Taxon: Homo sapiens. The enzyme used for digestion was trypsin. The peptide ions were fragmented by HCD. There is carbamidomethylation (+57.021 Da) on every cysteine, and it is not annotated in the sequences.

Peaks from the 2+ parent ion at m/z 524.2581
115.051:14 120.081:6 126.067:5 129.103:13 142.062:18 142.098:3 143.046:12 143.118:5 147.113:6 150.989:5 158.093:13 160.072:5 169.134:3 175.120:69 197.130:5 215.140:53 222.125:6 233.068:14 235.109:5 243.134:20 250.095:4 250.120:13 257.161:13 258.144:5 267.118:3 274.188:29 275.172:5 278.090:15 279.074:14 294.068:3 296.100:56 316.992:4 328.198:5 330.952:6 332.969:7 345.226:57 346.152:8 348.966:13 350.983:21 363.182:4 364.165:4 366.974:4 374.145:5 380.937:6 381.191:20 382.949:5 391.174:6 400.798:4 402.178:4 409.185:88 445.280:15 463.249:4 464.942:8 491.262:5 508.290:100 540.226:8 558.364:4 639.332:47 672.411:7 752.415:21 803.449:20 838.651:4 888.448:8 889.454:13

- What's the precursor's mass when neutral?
  A neutral mass of 1046.502 Da follows from (m/z − 1.00728) × 2.

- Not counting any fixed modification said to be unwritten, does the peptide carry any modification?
  Yes (carbamylation on the N-terminus and deamidation on N1).

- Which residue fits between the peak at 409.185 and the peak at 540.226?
  Observed 131.041, residue mass 131.040, matched to methionine (M).

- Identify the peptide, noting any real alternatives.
  [+43.0058]-N[+0.9840]HLMYAVR
Estimated confidence: 99%

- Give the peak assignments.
  158.093 [y1-NH3]; 175.120 [y1]; 235.109 [internal-YA]; 257.161 [y2-NH3]; 274.188 [y2]; 278.090 [b2-H2O]; 279.074 [b2-NH3]; 296.100 [b2]; 328.198 [y3-NH3]; 345.226 [y3]; 381.191 [a3]; 391.174 [b3-H2O]; 409.185 [b3]; 491.262 [y4-NH3]; 508.290 [y4]; 540.226 [b4]; 639.332 [y5]; 752.415 [y6]

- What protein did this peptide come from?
  TSC22 domain family protein 3 (TSC22D3, Q99576), residues 63 to 70.

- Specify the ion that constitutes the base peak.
  mz=508.290; ion=y4; description=the last 4 residues (YAVR), charge 1+

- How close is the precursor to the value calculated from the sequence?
  The calculated m/z is 524.2557, so the error is +4.7 ppm.